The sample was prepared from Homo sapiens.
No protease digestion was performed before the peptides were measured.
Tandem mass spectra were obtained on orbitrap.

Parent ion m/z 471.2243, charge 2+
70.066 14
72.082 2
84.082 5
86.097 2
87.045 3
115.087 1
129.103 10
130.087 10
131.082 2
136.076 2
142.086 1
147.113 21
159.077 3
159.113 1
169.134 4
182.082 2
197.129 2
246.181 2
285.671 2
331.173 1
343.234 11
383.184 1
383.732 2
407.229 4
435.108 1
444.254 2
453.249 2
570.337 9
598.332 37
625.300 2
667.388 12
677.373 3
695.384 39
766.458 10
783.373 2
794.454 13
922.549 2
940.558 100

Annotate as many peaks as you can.
147.113: y1 +K | 407.229: y3 +PY | 625.300: y5 +SM | 783.373: y7 +SA | 159.077: b2 +AS | 129.103: y1-H2O | 130.087: y1-NH3 | 383.184: y7-H2O^2 | 131.082: a2 | 70.066: imm P | 84.082: imm K-NH3 | 136.076: imm Y

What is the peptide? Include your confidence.
ASSASMPYK
Chance of being right: 0.99
Likely also present: SSRGPLPVK, charge 2, m/z 470.78; its peaks: 246.181: y2 | 331.173: b3 | 343.234: y3 | 598.332: b6 | 695.384: b7 | 794.454: b8